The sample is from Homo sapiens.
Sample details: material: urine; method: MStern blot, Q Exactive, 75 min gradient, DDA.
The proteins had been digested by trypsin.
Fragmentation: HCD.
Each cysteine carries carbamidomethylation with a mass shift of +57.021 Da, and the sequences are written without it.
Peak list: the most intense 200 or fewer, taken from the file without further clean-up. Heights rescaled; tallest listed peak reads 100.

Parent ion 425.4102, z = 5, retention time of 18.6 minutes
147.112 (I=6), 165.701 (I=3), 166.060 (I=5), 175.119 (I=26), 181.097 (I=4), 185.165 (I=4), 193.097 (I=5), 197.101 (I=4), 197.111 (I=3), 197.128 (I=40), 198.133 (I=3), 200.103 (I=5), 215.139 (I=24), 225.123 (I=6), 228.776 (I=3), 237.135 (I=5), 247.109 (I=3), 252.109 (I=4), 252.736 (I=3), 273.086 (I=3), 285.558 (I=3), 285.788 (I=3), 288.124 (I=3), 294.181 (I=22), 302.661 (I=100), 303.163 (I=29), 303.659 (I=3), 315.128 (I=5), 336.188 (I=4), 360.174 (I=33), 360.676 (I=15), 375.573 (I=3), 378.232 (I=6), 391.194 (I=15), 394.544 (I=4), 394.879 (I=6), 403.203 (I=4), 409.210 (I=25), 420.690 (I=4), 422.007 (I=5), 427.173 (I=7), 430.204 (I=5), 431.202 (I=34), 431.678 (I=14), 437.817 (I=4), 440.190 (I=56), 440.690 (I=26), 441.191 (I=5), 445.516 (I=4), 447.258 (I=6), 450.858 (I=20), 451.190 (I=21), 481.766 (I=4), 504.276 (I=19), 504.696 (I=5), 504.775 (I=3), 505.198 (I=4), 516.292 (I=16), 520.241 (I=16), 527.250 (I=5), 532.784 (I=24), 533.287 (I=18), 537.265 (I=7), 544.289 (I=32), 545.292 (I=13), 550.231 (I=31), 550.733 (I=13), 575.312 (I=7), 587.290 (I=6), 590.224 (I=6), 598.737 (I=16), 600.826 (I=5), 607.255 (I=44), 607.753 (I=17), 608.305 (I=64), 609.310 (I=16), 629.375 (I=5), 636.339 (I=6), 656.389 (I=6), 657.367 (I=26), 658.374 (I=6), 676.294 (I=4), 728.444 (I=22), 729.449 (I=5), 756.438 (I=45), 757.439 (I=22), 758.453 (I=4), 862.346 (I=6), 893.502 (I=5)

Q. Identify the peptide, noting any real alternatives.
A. QYRLIVHNGYCDGRSER
Assignment confidence: 99%

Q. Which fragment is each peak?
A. 175.119 = y1+; 237.135 = VH internal; 252.109 = HN internal; 302.661 = y5++; 303.163 = y5++ isotope; 360.174 = y6++; 360.676 = y6++ isotope; 378.232 = b6-H2O++; 391.194 = y3+; 422.007 = precursor-NH3^5; 430.204 = GRSE internal; 431.202 = b3-NH3+; 431.678 = y7-NH3++; 440.190 = y7++; 440.690 = y7++ isotope; 441.191 = y7++ 2nd isotope; 447.258 = b7-NH3++; 450.858 = y11+++; 451.190 = y11+++ isotope; 504.276 = b8-NH3++; 504.775 = b8-NH3++ isotope; 532.784 = b9-NH3++; 533.287 = b9-NH3++ isotope; 544.289 = b4-NH3+; 545.292 = b4-NH3+ isotope; 550.231 = y9++; 550.733 = y9++ isotope; 587.290 = y5-NH3+; 598.737 = y10-NH3++; 607.255 = y10++; 607.753 = y10++ isotope; 656.389 = b5-H2O+; 657.367 = b5-NH3+; 658.374 = b5-NH3+ isotope; 756.438 = b6-NH3+; 757.439 = b6-NH3+ isotope; 862.346 = y7-NH3+; 893.502 = b7-NH3+